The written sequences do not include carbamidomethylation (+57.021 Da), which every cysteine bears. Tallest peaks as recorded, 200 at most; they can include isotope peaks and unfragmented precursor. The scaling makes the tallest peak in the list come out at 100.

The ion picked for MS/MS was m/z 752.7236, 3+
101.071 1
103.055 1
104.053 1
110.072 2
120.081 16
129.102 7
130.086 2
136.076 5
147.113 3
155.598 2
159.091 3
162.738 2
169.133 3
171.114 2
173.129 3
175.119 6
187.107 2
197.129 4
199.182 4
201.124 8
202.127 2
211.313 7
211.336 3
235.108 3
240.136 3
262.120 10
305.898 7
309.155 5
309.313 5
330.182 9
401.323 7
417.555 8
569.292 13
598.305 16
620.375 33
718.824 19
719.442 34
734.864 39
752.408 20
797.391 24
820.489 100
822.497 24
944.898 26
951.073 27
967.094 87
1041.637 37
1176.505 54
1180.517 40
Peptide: ETEKVEVMDDFLTVFNIVK
Probability: 90%
Modified residues: none
Elemental formula: C102H162N22O33S
Calculated mass: 2255.1395 Da
Error: +4.2 ppm
Share of listed intensity explained: 39%
Backbone bonds with an ion: 5 of 18
Precursor neutral mass: 2255.149 Da
Residues the ladder does not order: E1-D10, F11-L12, F15-V18
What each peak is: imm(M) (104.053), imm(F) (120.081), y1-H2O (129.102), y1-NH3 (130.086), y1 (147.113), int. TV-CO (173.129), int. TV (201.124), int. TV iso1 (202.127), int. FN (262.120), b5-H2O (569.292), y5 (620.375), y6 (719.442), y7 (820.489), b10 (1176.505)

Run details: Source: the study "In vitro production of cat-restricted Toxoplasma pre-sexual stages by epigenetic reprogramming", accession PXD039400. Species listed for the study: Homo sapiens and Toxoplasma gondii RH. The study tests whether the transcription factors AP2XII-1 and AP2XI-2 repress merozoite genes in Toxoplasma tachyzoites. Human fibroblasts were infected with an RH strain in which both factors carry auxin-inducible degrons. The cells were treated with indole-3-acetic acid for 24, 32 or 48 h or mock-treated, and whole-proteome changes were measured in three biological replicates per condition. Proteolytic enzyme: trypsin. The instrument in this experiment was Q Exactive HF.